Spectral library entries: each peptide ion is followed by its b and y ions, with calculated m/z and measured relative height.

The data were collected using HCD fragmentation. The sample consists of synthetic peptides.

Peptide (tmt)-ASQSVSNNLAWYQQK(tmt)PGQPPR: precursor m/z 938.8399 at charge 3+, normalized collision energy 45
175.119 49 y1
272.172 13 y2
301.207 41 b1
369.224 41 y3
388.239 39 b2
497.283 7 y4
516.298 63 b3
554.305 4 y5
603.330 100 b4
651.357 58 y6
702.398 52 b5
789.430 26 b6
807.441 4 y11++
903.473 38 b7
1008.615 8 y7
1017.516 50 b8
1130.600 13 b9
1136.674 7 y8
1201.637 13 b10
1264.732 6 y9
1427.796 8 y10

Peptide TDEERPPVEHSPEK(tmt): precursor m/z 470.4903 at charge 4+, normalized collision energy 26
217.082 29 b2
301.689 35 y3++
345.205 11 y4++
376.276 7 y1
413.735 7 y5++
426.530 3 b11+++
468.931 8 y10+++
505.318 8 y2
511.946 24 y11+++
554.960 100 y12+++
576.317 5 y8++
593.302 95 y13+++
595.775 7 b10++
602.371 54 y3
624.843 3 y9++
639.291 4 b11++
689.403 13 y4
1053.485 5 b9

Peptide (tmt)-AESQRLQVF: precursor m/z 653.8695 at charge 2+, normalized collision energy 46
166.086 25 y1
265.155 4 y2
301.207 45 b1
401.224 28 b5++
430.250 100 b2
457.766 3 b6++
517.282 65 b3
521.796 8 b7++
571.330 2 b8++
645.341 52 b4
790.457 6 y6
801.442 2 b5
877.489 20 y7
914.526 4 b6
1006.532 9 y8

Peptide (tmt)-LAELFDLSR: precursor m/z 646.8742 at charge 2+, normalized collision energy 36
175.119 35 y1
262.151 5 y2
343.254 25 b1
375.235 91 y3
414.291 15 b2
490.262 6 y4
543.334 38 b3
637.330 5 y5
656.418 35 b4
750.414 19 y6
803.486 11 b5
879.457 8 y7
918.513 100 b6
950.494 38 y8
1031.597 9 b7
1118.630 13 b8

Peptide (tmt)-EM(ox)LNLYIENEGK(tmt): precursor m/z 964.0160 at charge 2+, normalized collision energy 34
359.213 72 b1
376.276 30 y1
433.297 100 y2
506.248 22 b2
562.340 26 y3
619.332 13 b3
676.383 49 y4
733.375 20 b4
805.425 54 y5
846.459 21 b5
918.509 48 y6
1009.523 16 b6
1081.573 38 y7
1122.607 6 b7
1194.657 13 y8
1251.649 4 b8
1308.700 13 y9
1365.692 1 b9
1421.784 5 y10

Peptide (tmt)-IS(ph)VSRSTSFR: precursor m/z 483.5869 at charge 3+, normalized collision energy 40
175.119 100 y1
255.637 2 y4++
322.187 16 y2
343.254 31 b1
377.204 8 y6++
409.219 40 y3
420.720 14 y7++
470.254 18 y8++
510.267 42 y4

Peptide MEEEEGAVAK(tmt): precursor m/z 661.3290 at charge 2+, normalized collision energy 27
261.090 23 b2
376.276 46 y1
390.133 21 b3
447.313 100 y2
519.176 23 b4
546.381 67 y3
617.418 14 y4
648.218 12 b5
674.440 83 y5
776.277 21 b7
803.482 26 y6
875.345 15 b8
932.525 11 y7

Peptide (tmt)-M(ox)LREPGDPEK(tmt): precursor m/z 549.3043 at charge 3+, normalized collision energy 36
301.689 7 y3++
323.699 1 b3++
376.276 14 y1
388.220 3 b4++
436.240 1 y6++
505.318 5 y2
522.771 46 b7++
578.812 2 y8++
602.371 100 y3
635.354 3 y9++
717.398 1 y4
774.419 1 y5
871.472 4 y6
872.486 2 b5
1044.535 1 b7

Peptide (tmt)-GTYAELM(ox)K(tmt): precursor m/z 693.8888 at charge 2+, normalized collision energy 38
287.192 32 b1
376.276 61 y1
388.239 46 b2
523.311 52 y2
551.303 47 b3
622.340 53 b4
636.395 9 y3
751.382 100 b5
765.438 7 y4
836.475 33 y5
864.466 50 b6
999.538 3 y6
1011.502 5 b7

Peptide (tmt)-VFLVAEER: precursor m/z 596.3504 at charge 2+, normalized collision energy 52
175.119 100 y1
302.158 2 y5++
304.162 38 y2
329.239 65 b1
433.204 2 y3
476.307 44 b2
504.241 2 y4
589.391 19 b3
603.310 2 y5
688.460 4 b4